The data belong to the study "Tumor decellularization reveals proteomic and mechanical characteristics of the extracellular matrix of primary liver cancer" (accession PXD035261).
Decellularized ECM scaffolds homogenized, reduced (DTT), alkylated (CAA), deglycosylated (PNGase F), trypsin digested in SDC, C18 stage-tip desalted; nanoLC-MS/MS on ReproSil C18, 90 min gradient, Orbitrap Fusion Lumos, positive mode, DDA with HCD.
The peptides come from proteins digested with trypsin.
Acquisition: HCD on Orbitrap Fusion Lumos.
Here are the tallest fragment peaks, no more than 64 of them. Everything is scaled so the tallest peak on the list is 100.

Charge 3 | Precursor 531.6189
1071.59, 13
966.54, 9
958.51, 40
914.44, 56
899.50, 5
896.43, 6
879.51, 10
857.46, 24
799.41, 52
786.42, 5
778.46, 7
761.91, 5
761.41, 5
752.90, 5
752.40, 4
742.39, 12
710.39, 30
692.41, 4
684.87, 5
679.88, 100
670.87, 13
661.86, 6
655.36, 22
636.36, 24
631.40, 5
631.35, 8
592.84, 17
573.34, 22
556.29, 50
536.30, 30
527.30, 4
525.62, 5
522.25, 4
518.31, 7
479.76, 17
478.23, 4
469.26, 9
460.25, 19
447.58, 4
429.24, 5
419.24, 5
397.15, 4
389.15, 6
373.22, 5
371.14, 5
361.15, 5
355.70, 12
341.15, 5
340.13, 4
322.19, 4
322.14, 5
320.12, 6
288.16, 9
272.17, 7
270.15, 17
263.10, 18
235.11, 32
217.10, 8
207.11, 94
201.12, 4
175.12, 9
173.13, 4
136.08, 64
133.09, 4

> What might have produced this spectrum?
AYSSLLTFHLSTPR
How sure: near certain, 99%

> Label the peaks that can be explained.
136.08: Imm-Y; 173.13: int SL-CO; 175.12: y1; 201.12: int SL; 207.11: a2; 217.10: b2-H2O; 235.11: b2; 270.15: int SSL-H2O; 272.17: y2; 288.16: int SSL; 322.14: b3; 355.70: y6^2; 373.22: y3; 429.24: y7^2; 460.25: y4; 479.76: y8^2; 522.25: b5; 525.62: precursor-H2O^3; 527.30: y9-H2O^2; 536.30: y9^2; 573.34: y5; 592.84: y10^2; 636.36: y11^2; 670.87: y12-H2O^2; 679.88: y12^2; 710.39: y6; 752.40: y13-H2O^2; 752.90: y13-H2O^2 M+1; 761.41: y13^2; 761.91: y13^2 M+1; 857.46: y7; 958.51: y8; 1071.59: y9

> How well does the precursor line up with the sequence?
A theoretical m/z of 531.6192 puts the error at -0.6 ppm.

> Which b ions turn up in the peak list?
b2, b3 and b5.